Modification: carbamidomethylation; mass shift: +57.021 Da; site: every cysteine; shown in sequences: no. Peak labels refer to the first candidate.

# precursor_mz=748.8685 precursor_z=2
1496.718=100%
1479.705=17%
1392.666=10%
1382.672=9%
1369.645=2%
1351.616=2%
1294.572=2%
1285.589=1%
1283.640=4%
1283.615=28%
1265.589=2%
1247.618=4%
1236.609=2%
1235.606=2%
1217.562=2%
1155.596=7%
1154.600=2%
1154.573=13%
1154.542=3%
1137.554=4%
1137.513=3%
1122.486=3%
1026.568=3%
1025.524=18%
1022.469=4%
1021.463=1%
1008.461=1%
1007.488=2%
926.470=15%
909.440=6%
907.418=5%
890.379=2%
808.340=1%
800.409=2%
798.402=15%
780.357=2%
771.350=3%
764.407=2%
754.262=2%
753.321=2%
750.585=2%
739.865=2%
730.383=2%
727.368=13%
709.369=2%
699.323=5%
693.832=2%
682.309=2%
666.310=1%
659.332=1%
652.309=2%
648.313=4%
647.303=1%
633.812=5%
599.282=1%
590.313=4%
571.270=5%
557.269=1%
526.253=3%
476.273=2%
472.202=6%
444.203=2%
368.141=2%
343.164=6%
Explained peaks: b3 343.164, a4 444.203, b4 472.202, y4 476.273, b5 571.270, y5 590.313, y11-NH3^2 633.812, b6-NH3 682.309, b6 699.323, y6-H2O 709.369, y6 727.368, p-H2O^2 739.865, y7 798.402, b8-NH3 890.379, b8 907.418, y8-NH3 909.440, y8 926.470, b9 1021.463, y9 1025.524, y10-NH3 1137.554, y10 1154.573, b11-H2O 1217.562, b11 1235.606, b11 iso1 1236.609, y11-H2O 1265.589, y11 1283.615, y12 1382.672, p 1496.718
Top candidate: NVEEVQAHNTIDK [0.99]
Mods: none | Elemental formula: C62H101N19O24 | Mass error: -2.8 ppm | Bonds covered: 10 of 12

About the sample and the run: Cleavage enzyme: trypsin. Mass spectrometer used: timsTOF Pro.